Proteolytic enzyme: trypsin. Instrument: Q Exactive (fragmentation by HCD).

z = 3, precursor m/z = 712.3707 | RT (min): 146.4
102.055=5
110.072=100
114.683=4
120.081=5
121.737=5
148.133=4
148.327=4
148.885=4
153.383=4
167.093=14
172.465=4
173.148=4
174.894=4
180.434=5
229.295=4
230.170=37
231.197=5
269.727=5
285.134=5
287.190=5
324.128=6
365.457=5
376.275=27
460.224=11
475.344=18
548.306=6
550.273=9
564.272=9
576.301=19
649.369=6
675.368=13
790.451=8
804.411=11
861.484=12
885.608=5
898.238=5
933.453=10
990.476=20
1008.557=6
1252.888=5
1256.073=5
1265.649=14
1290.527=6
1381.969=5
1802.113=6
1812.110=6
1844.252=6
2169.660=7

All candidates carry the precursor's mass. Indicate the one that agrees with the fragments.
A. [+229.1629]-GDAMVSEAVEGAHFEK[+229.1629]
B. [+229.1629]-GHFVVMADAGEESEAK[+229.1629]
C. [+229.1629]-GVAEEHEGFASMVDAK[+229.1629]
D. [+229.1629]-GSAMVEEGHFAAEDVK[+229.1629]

D: [+229.1629]-GSAMVEEGHFAAEDVK[+229.1629].

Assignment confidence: very strong, 99%
Fragment assignments: 376.275 (y1); 475.344 (y2); 790.451 (y5); 861.484 (y6); 1008.557 (y7); 287.190 (b1); 576.301 (b4); 675.368 (b5); 804.411 (b6); 933.453 (b7); 990.476 (b8); 564.272 (b9++); 548.306 (a4); 285.134 (internal HF); 324.128 (internal EGH); 102.055 (imm(E)); 110.072 (imm(H)); 120.081 (imm(F)); 230.170 (intact tag)